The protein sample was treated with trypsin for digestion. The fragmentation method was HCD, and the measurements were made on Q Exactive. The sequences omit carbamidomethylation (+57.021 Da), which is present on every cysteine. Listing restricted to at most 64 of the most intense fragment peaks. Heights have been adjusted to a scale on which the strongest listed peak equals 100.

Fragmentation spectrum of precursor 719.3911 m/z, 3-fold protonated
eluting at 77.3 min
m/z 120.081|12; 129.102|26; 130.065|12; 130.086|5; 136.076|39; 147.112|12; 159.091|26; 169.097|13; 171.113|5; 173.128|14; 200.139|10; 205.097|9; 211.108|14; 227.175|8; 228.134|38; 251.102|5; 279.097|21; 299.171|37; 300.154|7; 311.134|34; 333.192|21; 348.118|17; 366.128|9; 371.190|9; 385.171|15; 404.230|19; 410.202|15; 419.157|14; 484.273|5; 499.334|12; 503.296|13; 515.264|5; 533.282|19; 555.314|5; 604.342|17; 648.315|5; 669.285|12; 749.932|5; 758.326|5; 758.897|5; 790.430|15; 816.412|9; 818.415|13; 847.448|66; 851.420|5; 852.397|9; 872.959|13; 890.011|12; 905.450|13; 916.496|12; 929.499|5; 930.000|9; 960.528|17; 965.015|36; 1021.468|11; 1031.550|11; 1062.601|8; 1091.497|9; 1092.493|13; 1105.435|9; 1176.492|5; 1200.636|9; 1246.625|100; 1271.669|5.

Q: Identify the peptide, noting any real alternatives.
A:
  VQAIIDAAKPMLSGIDWTAR: 99%

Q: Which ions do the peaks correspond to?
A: Imm-W = 159.09, a2 = 200.14, b2-NH3 = 211.11, b2 = 228.13, b3 = 299.17, internal IDA = 300.15, internal IDAA = 371.19, y4 = 533.28, y5 = 648.32, y14++ = 758.90, y15++ = 816.41, y7 = 818.42, y16++ = 872.96, y8 = 905.45, y17++ = 929.50, y17++ iso1 = 930.00, y18++ = 965.02, y11 = 1246.63
Likely also present: YDSAPATDGSGTALGWTVAWK, 3+, precursor 718.68. Ions: y1 = 147.11, b2 = 279.10, y2 = 333.19, b3 = 366.13, y3 = 404.23, y4 = 503.30, y5 = 604.34, y7 = 847.45, y8 = 960.53